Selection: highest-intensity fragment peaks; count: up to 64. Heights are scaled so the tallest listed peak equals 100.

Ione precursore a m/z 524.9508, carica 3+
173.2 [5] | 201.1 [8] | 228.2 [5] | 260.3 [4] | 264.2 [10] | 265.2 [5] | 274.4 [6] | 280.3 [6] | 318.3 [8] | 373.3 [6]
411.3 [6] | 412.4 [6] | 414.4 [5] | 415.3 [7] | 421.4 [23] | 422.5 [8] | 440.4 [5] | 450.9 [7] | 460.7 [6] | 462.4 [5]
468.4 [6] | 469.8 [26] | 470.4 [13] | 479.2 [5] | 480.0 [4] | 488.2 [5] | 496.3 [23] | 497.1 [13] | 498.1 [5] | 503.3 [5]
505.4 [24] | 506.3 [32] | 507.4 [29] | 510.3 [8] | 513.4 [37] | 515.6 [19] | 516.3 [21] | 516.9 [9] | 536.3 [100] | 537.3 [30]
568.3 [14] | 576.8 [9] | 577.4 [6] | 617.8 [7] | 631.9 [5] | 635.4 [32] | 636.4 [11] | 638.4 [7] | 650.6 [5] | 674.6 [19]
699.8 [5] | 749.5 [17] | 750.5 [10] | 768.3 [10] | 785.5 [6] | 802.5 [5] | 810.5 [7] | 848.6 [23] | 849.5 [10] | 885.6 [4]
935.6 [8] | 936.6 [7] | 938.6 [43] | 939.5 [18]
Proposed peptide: LPSLLNGDQVDFVR (prob. 99%)
Mods: none
Chemical formula: C70H113N19O22
Cleavages seen: 7 of 13
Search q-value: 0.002
Measured neutral mass: 1571.831 Da
Order not fixed by the main ion series: L1-L4, L5-N6, G7-D8, V13-R14
Peaks accounted for:
| m/z | ion |
|---|---|
| 274.4 | y2 |
| 421.4 | y3 |
| 536.3 | y4 |
| 635.4 | y5 |
| 318.3 | y5++ |
| 935.6 | y8 |
| 468.4 | y8++ |
| 411.3 | b4 |
| 810.5 | b8 |
| 938.6 | b9 |
| 469.8 | b9++ |
| 576.8 | b11++ |
| 650.6 | b12++ |
| 516.3 | y9-H2O++ |
| 280.3 | b3-H2O |
| 506.3 | b5-H2O |
| 510.3 | b10-H2O++ |
| 496.3 | a5 |
| 422.5 | y3 iso1 |
| 537.3 | y4 iso1 |
| 636.4 | y5 iso1 |
| 939.5 | b9 iso1 |

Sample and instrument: The study covers Bathymodiolus thermophilus and Bathymodiolus azoricus. Sample conditions: material: gill tissue. Cleavage enzyme: trypsin. Low-resolution MS/MS; allow 0.5 m/z on fragment masses.